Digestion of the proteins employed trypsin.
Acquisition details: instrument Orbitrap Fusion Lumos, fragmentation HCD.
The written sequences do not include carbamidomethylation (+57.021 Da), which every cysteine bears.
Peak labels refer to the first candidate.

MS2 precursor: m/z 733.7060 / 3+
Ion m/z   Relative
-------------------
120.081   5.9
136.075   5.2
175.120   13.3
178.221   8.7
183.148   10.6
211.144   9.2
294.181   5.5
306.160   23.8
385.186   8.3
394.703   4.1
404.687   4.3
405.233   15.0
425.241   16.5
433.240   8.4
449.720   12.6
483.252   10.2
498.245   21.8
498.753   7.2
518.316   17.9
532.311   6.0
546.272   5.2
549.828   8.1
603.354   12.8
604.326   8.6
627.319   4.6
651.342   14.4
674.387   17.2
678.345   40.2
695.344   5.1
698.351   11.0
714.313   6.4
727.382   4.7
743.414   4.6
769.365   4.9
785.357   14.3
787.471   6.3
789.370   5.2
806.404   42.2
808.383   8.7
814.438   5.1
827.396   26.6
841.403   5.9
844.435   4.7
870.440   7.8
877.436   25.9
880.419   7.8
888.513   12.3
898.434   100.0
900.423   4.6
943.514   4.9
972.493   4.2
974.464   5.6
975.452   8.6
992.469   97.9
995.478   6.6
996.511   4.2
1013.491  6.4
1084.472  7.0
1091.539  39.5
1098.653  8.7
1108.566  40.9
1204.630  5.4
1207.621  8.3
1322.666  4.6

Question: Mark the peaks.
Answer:
- 898.43: b8
- 992.47: y8
- 806.40: y6
- 1108.57: b10
- 678.35: y5
- 1091.54: y9
- 827.40: b7
- 877.44: y7
- 306.16: y2
- 518.32: y4
- 425.24: int(PLVD)
- 405.23: y3
- 651.34: y11(2+)
- 175.12: y1
- 698.35: b6
- 183.15: a2
- 211.14: b2
- 975.45: y8-NH3
- 385.19: int(PWT)
- 870.44: a8
- 880.42: b8-H2O
- 995.48: b9
- 714.31: int(PWTEAE)
- 974.46: y8-H2O
- 1204.63: y10
- 789.37: y6-NH3
- 546.27: y9(2+)
- 1322.67: b12
- 627.32: b5

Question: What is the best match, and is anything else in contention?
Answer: LPWTEAEAPLVDAQCLVMR
How sure: secure, 99%
Alternative assignments: none in contention

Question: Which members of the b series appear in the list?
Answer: b2, b5, b6, b7, b8, b9, b10 and b12.

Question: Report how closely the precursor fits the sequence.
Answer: Calculated m/z 733.7027 implies an error of +4.4 ppm.